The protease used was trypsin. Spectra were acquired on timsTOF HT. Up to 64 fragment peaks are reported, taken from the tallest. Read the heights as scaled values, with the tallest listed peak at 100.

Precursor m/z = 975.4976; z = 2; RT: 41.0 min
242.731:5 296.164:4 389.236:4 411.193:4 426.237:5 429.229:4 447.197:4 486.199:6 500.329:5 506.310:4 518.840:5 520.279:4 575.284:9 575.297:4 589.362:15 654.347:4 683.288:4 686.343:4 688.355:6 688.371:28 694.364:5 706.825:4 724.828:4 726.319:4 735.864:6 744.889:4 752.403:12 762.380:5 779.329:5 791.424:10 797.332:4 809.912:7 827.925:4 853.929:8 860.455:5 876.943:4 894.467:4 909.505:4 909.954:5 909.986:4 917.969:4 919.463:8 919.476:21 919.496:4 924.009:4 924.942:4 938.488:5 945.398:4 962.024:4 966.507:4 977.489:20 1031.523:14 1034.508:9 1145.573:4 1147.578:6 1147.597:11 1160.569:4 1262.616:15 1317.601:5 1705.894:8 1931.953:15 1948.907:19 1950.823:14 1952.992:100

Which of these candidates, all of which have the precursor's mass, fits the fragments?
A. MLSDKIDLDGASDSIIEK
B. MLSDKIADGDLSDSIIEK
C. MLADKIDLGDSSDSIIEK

A fits best. A count of matched b and y ions gives 16 for A, 12 for B and 5 for C.

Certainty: confident
Fragment annotation:
b6: 688.371
y9: 919.476
y12: 1262.616
y5: 589.362
b9: 1031.523
y14++: 752.403
y7: 791.424
y10: 1034.508
b5: 575.284
y15++: 809.912
y13++: 688.355
y11: 1147.578
y17++: 909.954
b4: 447.197
y3: 389.236
b14++: 724.828